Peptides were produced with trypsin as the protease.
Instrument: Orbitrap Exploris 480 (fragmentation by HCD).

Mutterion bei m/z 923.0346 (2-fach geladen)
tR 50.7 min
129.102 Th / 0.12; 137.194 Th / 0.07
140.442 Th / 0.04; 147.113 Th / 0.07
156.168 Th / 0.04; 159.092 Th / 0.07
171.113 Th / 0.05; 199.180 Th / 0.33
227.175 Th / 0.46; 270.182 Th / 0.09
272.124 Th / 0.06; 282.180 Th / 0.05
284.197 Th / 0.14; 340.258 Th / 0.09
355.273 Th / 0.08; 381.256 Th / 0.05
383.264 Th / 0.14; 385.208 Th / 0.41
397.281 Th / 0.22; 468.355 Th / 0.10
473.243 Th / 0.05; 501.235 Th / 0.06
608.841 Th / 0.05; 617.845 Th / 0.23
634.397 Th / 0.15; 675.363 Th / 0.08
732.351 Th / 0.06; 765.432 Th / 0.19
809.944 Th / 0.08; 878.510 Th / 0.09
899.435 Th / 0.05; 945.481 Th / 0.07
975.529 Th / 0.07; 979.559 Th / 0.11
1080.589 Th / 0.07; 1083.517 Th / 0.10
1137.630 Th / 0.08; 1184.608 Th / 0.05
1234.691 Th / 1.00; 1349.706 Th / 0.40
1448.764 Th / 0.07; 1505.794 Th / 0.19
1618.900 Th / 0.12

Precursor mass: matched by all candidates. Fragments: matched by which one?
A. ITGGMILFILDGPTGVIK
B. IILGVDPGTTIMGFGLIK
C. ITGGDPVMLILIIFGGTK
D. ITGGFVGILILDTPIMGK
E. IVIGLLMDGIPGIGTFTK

The peptide is IILGVDPGTTIMGFGLIK (B).

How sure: firm
Peak labels:
129.102 → y1-H2O
147.113 → y1
171.113 → internal LG
199.180 → a2
227.175 → b2
270.182 → internal LGV
272.124 → internal GVD
284.197 → internal ILG
340.258 → b3
383.264 → internal ILGV
385.208 → internal LGVD
397.281 → b4
608.841 → y12-H2O 2+
617.845 → y12 2+
634.397 → y6
675.363 → y13 2+
765.432 → y7
809.944 → y16 2+
878.510 → y8
979.559 → y9
1137.630 → y11
1234.691 → y12
1349.706 → y13
1448.764 → y14
1505.794 → y15
1618.900 → y16